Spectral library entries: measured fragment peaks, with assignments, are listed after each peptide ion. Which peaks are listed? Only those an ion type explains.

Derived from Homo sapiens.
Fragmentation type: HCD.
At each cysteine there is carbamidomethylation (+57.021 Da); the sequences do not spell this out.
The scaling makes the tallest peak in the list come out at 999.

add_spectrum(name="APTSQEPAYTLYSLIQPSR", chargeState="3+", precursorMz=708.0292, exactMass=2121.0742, peak_list=[(136.075, 562, "Imm-Y"), (141.102, 17, "a2"), (169.097, 45, "b2"), (175.119, 100, "y1"), (187.144, 40, "TL-28 internal"), (215.139, 41, "TL internal"), (223.108, 18, "YS-28 internal"), (233.092, 60, "YS-18 internal"), (242.149, 43, "a3"), (251.102, 20, "YS internal"), (262.151, 20, "y2"), (300.676, 20, "y5^2"), (341.192, 23, "y3-18"), (342.177, 95, "y3-17"), (346.176, 103, "LYS-18 internal"), (359.203, 575, "y3"), (364.185, 22, "LYS internal"), (414.196, 19, "PTSQ internal"), (433.206, 21, "PAYT internal"), (469.251, 93, "y4-18"), (470.237, 135, "y4-17"), (485.234, 22, "b5"), (487.262, 485, "y4"), (543.238, 73, "PTSQE internal"), (600.345, 999, "y5"), (614.277, 243, "b6"), (640.293, 18, "PTSQEP internal"), (711.329, 36, "b7"), (713.428, 310, "y6"), (782.360, 240, "b8"), (800.460, 725, "y7"), (963.523, 603, "y8"), (1028.466, 373, "b10-18"), (1046.478, 252, "b10"), (1076.613, 86, "y9"), (1141.554, 84, "b11-18"), (1159.556, 203, "b11"), (1177.652, 38, "y10"), (1391.643, 85, "b13-18")])
Probability correct: 99%